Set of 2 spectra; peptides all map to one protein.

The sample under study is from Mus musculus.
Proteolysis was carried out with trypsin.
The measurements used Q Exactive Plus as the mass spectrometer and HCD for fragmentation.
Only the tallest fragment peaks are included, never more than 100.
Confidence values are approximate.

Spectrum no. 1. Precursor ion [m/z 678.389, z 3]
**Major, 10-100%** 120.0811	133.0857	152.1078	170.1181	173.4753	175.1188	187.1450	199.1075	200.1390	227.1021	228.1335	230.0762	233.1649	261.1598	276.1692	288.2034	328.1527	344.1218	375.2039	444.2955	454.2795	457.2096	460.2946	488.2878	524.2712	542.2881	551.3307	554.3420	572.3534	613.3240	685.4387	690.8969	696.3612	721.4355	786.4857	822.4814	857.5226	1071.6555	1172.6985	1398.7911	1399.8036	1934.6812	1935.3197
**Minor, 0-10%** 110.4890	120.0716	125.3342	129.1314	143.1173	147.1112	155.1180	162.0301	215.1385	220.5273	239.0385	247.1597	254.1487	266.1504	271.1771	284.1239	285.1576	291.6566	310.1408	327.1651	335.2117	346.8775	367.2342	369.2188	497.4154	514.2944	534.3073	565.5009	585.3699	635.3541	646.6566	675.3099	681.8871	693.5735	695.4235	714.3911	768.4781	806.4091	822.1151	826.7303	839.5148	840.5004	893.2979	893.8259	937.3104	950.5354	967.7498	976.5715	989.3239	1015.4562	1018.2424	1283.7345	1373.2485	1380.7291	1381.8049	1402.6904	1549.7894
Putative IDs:
* FINLFPETK[hydroxyisobutyryl]ATIQGVLR, probable
What each peak is:
- F immonium, 120.0811
- y1, 175.1188
- int(TI-CO), 187.1450
- int(PE-CO), 199.1075
- int(IN-CO), 200.1390
- int(TI), 215.1385
- int(PE), 227.1021
- int(IN), 228.1335
- a2, 233.1649
- b2, 261.1598
- y2-NH3, 271.1771
- int(QGV), 285.1576
- y2, 288.2034
- int(PET-H2O), 310.1408
- int(PET), 328.1527
- b3, 375.2039
- y4, 444.2955
- a4, 460.2946
- b4, 488.2878
- y5, 572.3534
- int(PETK[hydroxyisobutyryl]A), 613.3240
- b5, 635.3541
- y6, 685.4387
- y12-H2O++, 690.8969
- b6-H2O, 714.3911
- y7-H2O, 768.4781
- y7, 786.4857
- y8-H2O, 839.5148
- y8-NH3, 840.5004
- y8, 857.5226
- y9, 1071.6555
- y10, 1172.6985
- y11-H2O, 1283.7345
- y12, 1398.7911
- y12 iso1, 1399.8036

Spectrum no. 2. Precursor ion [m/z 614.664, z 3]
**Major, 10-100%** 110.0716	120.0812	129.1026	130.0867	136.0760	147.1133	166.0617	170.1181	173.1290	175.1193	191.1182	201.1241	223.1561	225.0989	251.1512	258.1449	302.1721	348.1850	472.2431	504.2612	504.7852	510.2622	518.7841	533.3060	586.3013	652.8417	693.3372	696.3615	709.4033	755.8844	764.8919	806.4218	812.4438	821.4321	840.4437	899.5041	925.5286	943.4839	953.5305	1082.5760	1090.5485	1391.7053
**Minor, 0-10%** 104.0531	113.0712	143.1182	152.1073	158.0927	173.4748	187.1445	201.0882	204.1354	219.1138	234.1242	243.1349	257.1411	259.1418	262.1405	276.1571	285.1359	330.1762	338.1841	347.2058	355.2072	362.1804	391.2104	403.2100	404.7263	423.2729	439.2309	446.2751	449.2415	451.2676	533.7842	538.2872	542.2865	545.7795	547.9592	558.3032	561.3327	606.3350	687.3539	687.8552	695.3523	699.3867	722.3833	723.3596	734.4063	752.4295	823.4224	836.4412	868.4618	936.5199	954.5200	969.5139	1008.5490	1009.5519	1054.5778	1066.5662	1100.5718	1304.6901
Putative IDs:
* SLLHSK[hydroxyisobutyryl]FHLC[Carbamidomethyl]SVATR, probable
What each peak is:
- H immonium, 110.0716
- F immonium, 120.0812
- y1-NH3, 158.0927
- a2, 173.1290
- y1, 175.1193
- b2, 201.1241
- int(LH-CO), 223.1561
- int(HS), 225.0989
- int(LH), 251.1512
- int(FH-CO), 257.1411
- int(SVA), 258.1449
- y2-NH3, 259.1418
- int(FH), 285.1359
- int(SK[hydroxyisobutyryl]), 302.1721
- y3-NH3, 330.1762
- int(LHS), 338.1841
- y3, 347.2058
- a4, 423.2729
- int(HSK[hydroxyisobutyryl]), 439.2309
- y4, 446.2751
- int(SK[hydroxyisobutyryl]F), 449.2415
- b4, 451.2676
- y8++, 472.2431
- y12+++, 510.2622
- b8++, 518.7841
- y5, 533.3060
- y9++, 545.7795
- y13+++, 547.9592
- int(HSK[hydroxyisobutyryl]F), 586.3013
- y10++, 652.8417
- y11-H2O++, 687.3539
- y11-NH3++, 687.8552
- y6, 693.3372
- y11++, 696.3615
- b6, 752.4295
- y12-H2O++, 755.8844
- y12++, 764.8919
- y7, 806.4218
- y13++, 821.4321
- b7, 899.5041
- y8, 943.4839
- y9, 1090.5485
- y10, 1304.6901
- y11, 1391.7053

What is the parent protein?
AP-2 complex subunit alpha-1 (Ap2a1, P17426).

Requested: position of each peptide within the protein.
SLLHSKFHLCSVATR (524-538), FINLFPETKATIQGVLR (548-564).

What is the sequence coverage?
Sequence coverage is 3% (32 of 977 residues).